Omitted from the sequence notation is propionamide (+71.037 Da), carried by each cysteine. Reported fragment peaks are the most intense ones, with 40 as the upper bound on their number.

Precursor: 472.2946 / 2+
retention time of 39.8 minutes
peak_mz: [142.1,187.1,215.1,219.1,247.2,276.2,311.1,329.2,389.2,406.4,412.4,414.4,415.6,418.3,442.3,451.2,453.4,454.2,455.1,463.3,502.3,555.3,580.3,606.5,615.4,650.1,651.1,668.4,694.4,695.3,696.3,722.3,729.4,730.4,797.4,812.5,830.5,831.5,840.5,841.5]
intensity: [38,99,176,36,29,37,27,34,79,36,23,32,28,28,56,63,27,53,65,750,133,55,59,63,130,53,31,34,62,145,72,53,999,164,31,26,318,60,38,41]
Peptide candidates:
1. ITNLLLEK, secure, 99%
PTMs: none
Calculated monoisotopic mass: 942.5750 Da
Matched intensity: 75%
Backbone bonds with an ion: 7 of 7
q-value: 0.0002
Observed mass: 942.575 Da
Marked peaks:
a2 187.1
b2 215.1
y2 276.2
b3-H2O 311.1
b3 329.2
y3 389.2
b4 442.3
precursor-H2O^2 463.3
y4 502.3
b5 555.3
y5 615.4
b6 668.4
y6 729.4
y6 M+1 730.4
b7 797.4
y7-H2O 812.5
y7 830.5
y7 M+1 831.5

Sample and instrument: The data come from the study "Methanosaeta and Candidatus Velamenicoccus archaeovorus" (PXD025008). Sample details: run type: fraction series; organism: Methanosaeta and Candidatus Velamenicoccus archaeovorus (enrichment culture); material: cells; medium: methanogenic medium with limonene as carbon source; extract: 10 000 S pellet (10kS cells); fraction: gel slice 02. Protease: trypsin. For these measurements the instrument was LTQ Orbitrap Velos and fragmentation was done by CID. Fragment masses are of low resolution, good to about 0.5 m/z.